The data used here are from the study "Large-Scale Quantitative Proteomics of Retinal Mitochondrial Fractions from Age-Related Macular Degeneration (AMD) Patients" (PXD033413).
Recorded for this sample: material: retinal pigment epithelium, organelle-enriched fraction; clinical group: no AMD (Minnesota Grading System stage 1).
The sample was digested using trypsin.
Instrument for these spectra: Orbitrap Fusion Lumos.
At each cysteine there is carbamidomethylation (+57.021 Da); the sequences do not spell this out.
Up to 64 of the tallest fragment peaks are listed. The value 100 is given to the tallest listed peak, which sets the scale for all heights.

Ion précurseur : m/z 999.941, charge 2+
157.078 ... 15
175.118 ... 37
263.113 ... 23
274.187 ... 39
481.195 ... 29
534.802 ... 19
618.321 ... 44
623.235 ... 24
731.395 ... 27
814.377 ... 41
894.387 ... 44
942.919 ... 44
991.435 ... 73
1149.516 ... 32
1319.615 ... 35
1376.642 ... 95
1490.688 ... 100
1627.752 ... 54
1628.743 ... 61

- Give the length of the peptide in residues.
  Length: 17 residues.

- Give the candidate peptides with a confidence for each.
  - NPCHNGGLCEEISQEVR (near certain)

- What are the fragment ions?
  {"y1": 175.12, "y2": 274.19, "y5": 618.32, "y6": 731.40, "y9": 1149.52, "y11": 1319.62, "y12": 1376.64, "y13": 1490.69, "y14": 1627.75, "y14(2+)": 814.38, "y15(2+)": 894.39, "y16(2+)": 942.92, "b5": 623.24, "precursor-NH3(2+)": 991.44, "y14 iso1": 1628.74}

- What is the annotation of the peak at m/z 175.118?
  Ion y1 is the peak at m/z 175.118: the last residue (R), charge 1+.

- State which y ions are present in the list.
  y1, y2, y5, y6, y9, y11, y12, y13, y14, y15 and y16.